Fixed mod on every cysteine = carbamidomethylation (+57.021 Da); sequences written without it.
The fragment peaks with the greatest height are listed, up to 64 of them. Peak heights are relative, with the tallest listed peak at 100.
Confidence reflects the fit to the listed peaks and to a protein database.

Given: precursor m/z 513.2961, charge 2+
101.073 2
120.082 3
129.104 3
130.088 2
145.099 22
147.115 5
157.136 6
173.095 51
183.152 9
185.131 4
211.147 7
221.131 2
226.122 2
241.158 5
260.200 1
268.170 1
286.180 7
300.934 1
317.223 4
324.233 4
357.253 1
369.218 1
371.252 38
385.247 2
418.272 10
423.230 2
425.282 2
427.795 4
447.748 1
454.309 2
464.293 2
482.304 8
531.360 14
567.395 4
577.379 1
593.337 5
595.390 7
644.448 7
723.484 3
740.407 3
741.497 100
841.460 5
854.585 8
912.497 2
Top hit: LATFGLFEK
Est. probability: 90%
Other candidates: nothing close
Modified residues: none | Chemical formula: C50H76N10O13 | Error: +17.8 ppm | Matched intensity: 13% | Cleavages seen: 6 of 8 | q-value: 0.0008 | Measured neutral mass: 1024.578 Da | Residues whose order the peaks leave open: G5-L6, F7-E8
Peak identities:
101.073 2 n/a
120.082 3 immonium F
129.104 3 y1-H2O+
130.088 2 y1-NH3+
145.099 22 n/a
147.115 5 y1+
157.136 6 a2+
173.095 51 n/a
183.152 9 n/a
185.131 4 b2+
211.147 7 n/a
221.131 2 n/a
226.122 2 n/a
241.158 5 n/a
260.200 1 n/a
268.170 1 b3-H2O+
286.180 7 b3+
300.934 1 n/a
317.223 4 n/a
324.233 4 n/a
357.253 1 n/a
369.218 1 n/a
371.252 38 n/a
385.247 2 n/a
418.272 10 n/a
423.230 2 y3+
425.282 2 n/a
427.795 4 n/a
447.748 1 y8-H2O++
454.309 2 n/a
464.293 2 n/a
482.304 8 n/a
531.360 14 n/a
567.395 4 n/a
577.379 1 n/a
593.337 5 y5+
595.390 7 n/a
644.448 7 n/a
723.484 3 n/a
740.407 3 y6+
741.497 100 n/a
841.460 5 y7+
854.585 8 n/a
912.497 2 y8+

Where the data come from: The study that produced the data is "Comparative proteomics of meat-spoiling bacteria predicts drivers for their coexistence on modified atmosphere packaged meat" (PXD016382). The sample: material: bacterial cells; medium: meat simulation medium; time: exponential growth phase. The digest was prepared with trypsin. Instrument: Q Exactive HF-X; fragmentation: HCD.